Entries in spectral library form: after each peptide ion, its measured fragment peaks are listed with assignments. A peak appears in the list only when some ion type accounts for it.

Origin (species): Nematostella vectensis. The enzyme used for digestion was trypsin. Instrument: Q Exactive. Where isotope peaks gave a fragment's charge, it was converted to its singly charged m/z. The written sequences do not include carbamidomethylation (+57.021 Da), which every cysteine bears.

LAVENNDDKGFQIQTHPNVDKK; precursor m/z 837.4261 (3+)
- 185.1287 75 [b2]
- 201.1240 7 [internal-VE-CO]
- 205.0961 5 [internal-GF]
- 212.1035 5 [internal-PN]
- 229.1189 9 [internal-VE]
- 244.1299 7 [internal-DK]
- 257.1954 6 [y2-H2O]
- 275.2079 62 [y2]
- 284.1966 19 [b3]
- 311.1727 8 [internal-PNV]
- 390.2335 6 [y3]
- 426.1989 26 [internal-PNVD]
- 554.2916 21 [internal-PNVDK]
- 590.3228 9 [y10 2+]
- 700.3990 100 [y6]
- 722.8650 5 [b13 2+]
- 747.8849 5 [y13-NH3 2+]
- 820.4424 8 [y14 2+]
- 820.9515 12 [y14 2+ iso1]
- 938.5059 20 [y8]
- 992.4799 8 [y17 2+]
- 1049.5299 10 [y18 2+]
- 1066.5581 6 [y9]
- 1105.5377 25 [y19-NH3 2+]
- 1114.0541 12 [y19 2+]
- 1163.5746 18 [y20 2+]
- 1190.5730 7 [y21-NH3 2+]
- 1511.8105 7 [y13]
- 2236.0503 61 [b20]
- 2326.1353 39 [y20]
How sure: 0.99